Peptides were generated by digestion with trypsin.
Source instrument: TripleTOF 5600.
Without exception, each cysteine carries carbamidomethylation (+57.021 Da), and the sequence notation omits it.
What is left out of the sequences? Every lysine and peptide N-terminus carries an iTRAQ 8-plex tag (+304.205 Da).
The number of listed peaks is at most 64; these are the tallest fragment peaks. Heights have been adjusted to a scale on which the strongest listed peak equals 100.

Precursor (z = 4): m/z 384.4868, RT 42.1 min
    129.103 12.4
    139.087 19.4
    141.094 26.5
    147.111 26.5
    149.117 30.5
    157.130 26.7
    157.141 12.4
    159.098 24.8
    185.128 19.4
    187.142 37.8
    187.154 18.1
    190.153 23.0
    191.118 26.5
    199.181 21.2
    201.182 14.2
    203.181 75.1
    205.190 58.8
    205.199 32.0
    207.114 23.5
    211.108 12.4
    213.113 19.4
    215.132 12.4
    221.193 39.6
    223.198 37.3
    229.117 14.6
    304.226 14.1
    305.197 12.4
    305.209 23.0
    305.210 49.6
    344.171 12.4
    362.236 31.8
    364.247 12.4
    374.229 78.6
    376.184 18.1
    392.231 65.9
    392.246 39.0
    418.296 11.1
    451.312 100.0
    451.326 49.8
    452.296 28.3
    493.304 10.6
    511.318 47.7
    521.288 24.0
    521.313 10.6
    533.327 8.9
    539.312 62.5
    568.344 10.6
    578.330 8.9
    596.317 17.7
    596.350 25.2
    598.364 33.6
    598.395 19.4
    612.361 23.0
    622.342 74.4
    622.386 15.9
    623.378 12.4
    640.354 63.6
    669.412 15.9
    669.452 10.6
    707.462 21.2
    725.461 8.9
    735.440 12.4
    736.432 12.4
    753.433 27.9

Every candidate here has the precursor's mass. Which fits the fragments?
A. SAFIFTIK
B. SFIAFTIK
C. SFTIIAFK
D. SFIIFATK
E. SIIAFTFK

(C)

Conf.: secure, 99%
Fragment ions: 451.312 (y1), 598.395 (y2), 669.412 (y3), 392.246 (b1), 539.312 (b2), 640.354 (b3), 753.433 (b4), 521.288 (b2-H2O), 622.342 (b3-H2O), 735.440 (b4-H2O), 364.247 (a1), 511.318 (a2), 612.361 (a3), 305.209 (intact tag)